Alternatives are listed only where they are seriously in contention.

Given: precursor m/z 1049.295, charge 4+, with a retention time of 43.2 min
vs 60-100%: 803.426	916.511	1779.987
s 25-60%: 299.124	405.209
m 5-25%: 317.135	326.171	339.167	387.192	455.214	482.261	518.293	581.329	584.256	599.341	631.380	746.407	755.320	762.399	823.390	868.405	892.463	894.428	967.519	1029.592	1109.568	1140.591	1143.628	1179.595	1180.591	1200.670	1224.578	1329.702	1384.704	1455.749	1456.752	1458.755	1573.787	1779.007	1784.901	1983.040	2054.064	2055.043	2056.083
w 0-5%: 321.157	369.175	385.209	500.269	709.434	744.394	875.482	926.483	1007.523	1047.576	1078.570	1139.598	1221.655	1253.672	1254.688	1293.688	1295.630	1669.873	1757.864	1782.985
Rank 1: VVGETIYLTAIQEDSHIIAPASTPIDEEGNILGDLIETR as its M+1 isotope
Assignment confidence: 0.90
PTMs: none
Molecular formula: C184H298N46O65
Observed mass: 4193.151 Da (M+1 peak)
Residues whose order the peaks leave open: V1-E4, T5-I6, T9-A10, I11-I18, P20-T23, P24-I25, E37-R39
Annotated peaks: 405.21: y3 | 518.29: y4 | 631.38: y5 | 746.41: y6 | 803.43: y7 | 916.51: y8 | 1029.59: y9 | 1143.63: y10 | 1200.67: y11 | 1329.70: y12 | 1458.76: y13 | 1573.79: y14 | 892.46: y16++ | 385.21: b4 | 599.34: b6 | 762.40: b7 | 875.48: b8 | 1047.58: b10 | 1983.04: b18 | 2054.06: b19 | 387.19: y3-H2O | 581.33: b6-H2O | 744.39: b7-H2O | 926.48: b17-H2O++ | 326.17: int PID | 455.21: int PIDE | 584.26: int PIDEE

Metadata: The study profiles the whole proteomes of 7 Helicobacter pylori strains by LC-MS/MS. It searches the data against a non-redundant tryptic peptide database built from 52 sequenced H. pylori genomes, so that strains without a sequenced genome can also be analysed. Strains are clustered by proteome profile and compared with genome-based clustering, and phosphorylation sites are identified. Sample details: organism: Helicobacter pylori. Enzyme used for proteolysis: trypsin.